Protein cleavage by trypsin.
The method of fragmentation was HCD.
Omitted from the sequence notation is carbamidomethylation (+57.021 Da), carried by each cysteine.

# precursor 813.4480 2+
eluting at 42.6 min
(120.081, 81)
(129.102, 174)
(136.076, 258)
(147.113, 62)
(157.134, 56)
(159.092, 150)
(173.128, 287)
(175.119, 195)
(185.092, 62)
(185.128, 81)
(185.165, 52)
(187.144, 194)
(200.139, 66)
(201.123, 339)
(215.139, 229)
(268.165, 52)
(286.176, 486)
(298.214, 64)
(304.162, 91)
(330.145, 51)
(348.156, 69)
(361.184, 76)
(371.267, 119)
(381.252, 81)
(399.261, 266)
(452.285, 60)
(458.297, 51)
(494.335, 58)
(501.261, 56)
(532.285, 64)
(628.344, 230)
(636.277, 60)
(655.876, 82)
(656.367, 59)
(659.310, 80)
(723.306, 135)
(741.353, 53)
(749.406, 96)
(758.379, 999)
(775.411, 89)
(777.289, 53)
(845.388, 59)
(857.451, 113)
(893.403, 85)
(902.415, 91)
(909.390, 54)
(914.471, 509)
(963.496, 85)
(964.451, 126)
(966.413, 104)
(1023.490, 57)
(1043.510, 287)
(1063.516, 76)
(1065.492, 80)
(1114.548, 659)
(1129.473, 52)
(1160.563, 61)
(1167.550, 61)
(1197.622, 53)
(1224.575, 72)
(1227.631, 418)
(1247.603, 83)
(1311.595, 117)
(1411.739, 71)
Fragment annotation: 157.134 (int. IA-28); 175.119 (y1); 185.128 (int. IA); 187.144 (a2); 215.139 (b2); 268.165 (b3-18); 286.176 (b3); 298.214 (int. IAI); 371.267 (a4); 381.252 (b4-18); 399.261 (b4); 494.335 (b5-18); 532.285 (y4); 741.353 (y6-17); 758.379 (y6); 857.451 (y7); 914.471 (y8); 1043.510 (y9); 1114.548 (y10); 1227.631 (y11)
Putative peptide: TIAIIAEGVPEQQTR
P(correct): 0.99
Alternative assignments: none found
Molecular formula: C70H120N20O24; Calculated mass: 1624.8784 Da; Mass error: +1.9 ppm; Cleavages seen: 10 of 14; Observed mass: 1624.881 Da; Residues the ladder does not order: T1-I2, P10-E11, Q12-T14